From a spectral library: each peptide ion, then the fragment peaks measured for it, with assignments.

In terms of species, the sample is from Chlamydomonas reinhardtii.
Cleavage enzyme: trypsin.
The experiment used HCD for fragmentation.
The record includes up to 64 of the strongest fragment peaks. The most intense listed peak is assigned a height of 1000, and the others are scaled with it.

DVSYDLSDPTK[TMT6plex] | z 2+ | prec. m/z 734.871
110.071 | 45; 112.087 | 39; 136.075 | 179 = Imm-Y; 169.096 | 26; 175.118 | 89; 175.156 | 11; 187.107 | 245 = a2; 201.123 | 47 = internal LS
215.102 | 177 = b2; 223.107 | 158 = internal SY-CO; 229.118 | 36 = internal DL; 230.169 | 232 = tag ion; 241.081 | 24; 248.180 | 22; 251.102 | 103 = internal SY; 258.107 | 21
266.691 | 198; 273.211 | 22; 279.096 | 65 = internal YD; 283.164 | 10; 284.123 | 113 = b3-H2O; 287.690 | 24; 298.138 | 24 = internal DLS-H2O; 301.206 | 22
302.133 | 91 = b3; 316.149 | 19 = internal DLS; 332.160 | 23; 348.117 | 17 = internal SYD-H2O; 366.128 | 222 = internal SYD; 376.250 | 10; 376.274 | 250 = y1; 473.326 | 10
475.181 | 17; 477.322 | 85 = y2; 487.306 | 20; 512.337 | 24; 529.316 | 16; 530.348 | 22; 532.375 | 28; 556.365 | 35 = y3-H2O
573.371 | 20; 574.374 | 1000 = y3; 624.343 | 19; 659.849 | 34; 660.341 | 34; 672.349 | 19; 673.352 | 23; 689.400 | 104 = y4
702.867 | 192; 776.432 | 126 = y5; 786.419 | 28; 889.514 | 49 = y6; 986.530 | 10 = y7-H2O; 1004.544 | 47 = y7; 1230.589 | 16; 1247.605 | 23
1248.604 | 28; 1250.606 | 10
ID confidence: very high